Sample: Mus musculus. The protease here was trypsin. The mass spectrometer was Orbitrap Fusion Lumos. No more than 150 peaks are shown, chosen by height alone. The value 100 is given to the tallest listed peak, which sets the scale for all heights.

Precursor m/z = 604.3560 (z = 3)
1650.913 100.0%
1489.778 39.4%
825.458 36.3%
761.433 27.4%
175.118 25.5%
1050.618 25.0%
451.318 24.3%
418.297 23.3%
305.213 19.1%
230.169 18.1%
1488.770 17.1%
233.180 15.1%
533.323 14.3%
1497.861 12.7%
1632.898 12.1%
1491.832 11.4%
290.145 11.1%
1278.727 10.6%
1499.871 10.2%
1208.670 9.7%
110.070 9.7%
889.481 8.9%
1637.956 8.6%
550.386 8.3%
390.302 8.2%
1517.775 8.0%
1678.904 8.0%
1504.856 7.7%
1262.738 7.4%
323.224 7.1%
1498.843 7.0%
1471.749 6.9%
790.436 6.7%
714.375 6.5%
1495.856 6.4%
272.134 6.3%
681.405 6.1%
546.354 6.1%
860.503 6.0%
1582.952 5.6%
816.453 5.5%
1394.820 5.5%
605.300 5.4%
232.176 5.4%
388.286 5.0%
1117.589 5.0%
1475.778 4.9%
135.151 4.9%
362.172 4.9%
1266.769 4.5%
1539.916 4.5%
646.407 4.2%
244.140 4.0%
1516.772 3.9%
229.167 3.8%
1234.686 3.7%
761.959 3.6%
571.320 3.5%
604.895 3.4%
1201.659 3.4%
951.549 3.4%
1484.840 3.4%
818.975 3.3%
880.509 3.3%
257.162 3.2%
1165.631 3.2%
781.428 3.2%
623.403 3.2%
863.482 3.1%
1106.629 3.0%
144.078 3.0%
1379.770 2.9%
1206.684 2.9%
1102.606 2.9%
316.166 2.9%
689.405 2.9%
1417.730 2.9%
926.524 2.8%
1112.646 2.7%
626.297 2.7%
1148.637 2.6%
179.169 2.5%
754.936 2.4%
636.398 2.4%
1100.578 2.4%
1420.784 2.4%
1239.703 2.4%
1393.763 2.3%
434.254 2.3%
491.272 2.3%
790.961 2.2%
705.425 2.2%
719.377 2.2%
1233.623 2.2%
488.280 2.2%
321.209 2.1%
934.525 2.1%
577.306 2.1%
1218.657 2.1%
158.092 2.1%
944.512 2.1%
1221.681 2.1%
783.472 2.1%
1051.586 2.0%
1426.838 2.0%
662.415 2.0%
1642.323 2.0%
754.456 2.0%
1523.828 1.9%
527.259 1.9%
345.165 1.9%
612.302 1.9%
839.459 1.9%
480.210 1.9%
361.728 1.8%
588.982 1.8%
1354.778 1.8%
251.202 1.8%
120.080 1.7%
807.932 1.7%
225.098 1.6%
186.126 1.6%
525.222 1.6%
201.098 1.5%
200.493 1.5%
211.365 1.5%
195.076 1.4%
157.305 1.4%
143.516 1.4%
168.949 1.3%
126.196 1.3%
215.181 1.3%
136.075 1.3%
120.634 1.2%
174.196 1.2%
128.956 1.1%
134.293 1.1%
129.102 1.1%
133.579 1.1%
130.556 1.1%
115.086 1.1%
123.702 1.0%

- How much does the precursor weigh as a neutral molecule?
  1810.046 Da, where the mass equals 3 times (m/z − 1.00728).

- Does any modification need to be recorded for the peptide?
  Yes. To be listed: a TMTpro tag on the N-terminus, a TMTpro tag on K9 and deamidation on N10.

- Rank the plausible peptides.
  [TMTpro]-IDLDVAGTK[TMTpro]N[Deamidated]R, 98%

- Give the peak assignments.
  tag reporter at 135.151 | y1-NH3 at 158.092 | y1 at 175.118 | y2-H2O at 272.134 | y2 at 290.145 | cleaved tag at 305.213 | y3²⁺ at 361.728 | a1 at 390.302 | b1 at 418.297 | b2 at 533.323 | b3 at 646.407 | internal AGTK[TMTpro] at 662.415 | y3-NH3 at 705.425 | b4 at 761.433 | b10²⁺ at 818.975 | b5 at 860.503 | y5-NH3 at 863.482 | y5 at 880.509 | y6-NH3 at 934.525 | y6 at 951.549 | y7 at 1050.618 | y9 at 1278.727 | y10 at 1393.763

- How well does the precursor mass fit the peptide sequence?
  Referenced to the computed m/z of 604.3555, the error is +0.9 ppm.

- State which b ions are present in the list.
  b1, b2, b3, b4, b5 and b10.

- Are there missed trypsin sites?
  Cleavage was missed after K9, for a total of 1.

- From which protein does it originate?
  Amine oxidase (Aoc1l3, Q6WIZ7), residues 622 to 632; it is shared, with other genes numbering 2.